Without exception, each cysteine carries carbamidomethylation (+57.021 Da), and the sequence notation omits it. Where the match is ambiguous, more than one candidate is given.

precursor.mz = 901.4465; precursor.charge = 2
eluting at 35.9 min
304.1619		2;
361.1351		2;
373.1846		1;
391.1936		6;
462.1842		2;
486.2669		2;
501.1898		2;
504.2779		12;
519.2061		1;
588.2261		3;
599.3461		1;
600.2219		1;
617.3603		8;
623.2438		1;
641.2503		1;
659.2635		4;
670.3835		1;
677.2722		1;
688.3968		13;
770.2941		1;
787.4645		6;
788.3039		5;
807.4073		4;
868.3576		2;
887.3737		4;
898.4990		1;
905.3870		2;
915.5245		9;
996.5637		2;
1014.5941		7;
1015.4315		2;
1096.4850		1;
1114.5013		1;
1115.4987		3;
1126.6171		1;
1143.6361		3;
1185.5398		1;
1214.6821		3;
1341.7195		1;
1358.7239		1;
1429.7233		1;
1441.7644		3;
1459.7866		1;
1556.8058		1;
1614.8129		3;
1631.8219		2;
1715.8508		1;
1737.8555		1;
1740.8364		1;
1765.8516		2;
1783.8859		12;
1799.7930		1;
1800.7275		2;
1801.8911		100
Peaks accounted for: 1801.8911 (parent); 688.3968 (y6); 504.2779 (y4); 915.5245 (y8); 617.3603 (y5); 1014.5941 (y9); 391.1936 (y3); 787.4645 (y7); 788.3039 (b9); 659.2635 (b8); 887.3737 (b10); 807.4073 (y16^2+); 1214.6821 (y11); 1441.7644 (y14); 1143.6361 (y10); 588.2261 (b7); 486.2669 (y4-18); 462.1842 (b5); 1015.4315 (b11); 304.1619 (y2); 501.1898 (b6-18); 361.1351 (b4); 770.2941 (b9-18); 519.2061 (b6); 670.3835 (y6-18); 1126.6171 (y10-17); 1096.4850 (b12-18); 1114.5013 (b12); 898.4990 (y8-17); 641.2503 (b8-18); 373.1846 (y3-18); 1185.5398 (b13); 599.3461 (y5-18)
Best match: STGDTGS(-h2o)AEVQVAILSER - 75%; alternatively STGDT(-h2o)GSAEVQVAILSER - 10%
Positional isomers that this scan does not fully resolve.
Protein match: Small ribosomal subunit protein uS15 (rpsO, B8GWZ1); Protein positions: 18-35; Taxon: Caulobacter vibrioides

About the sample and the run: Organism: Caulobacter vibrioides NA1000. Conditions of this sample: strain: NA1000; material: whole cells. Proteins were digested with trypsin. Acquired on timsTOF Pro.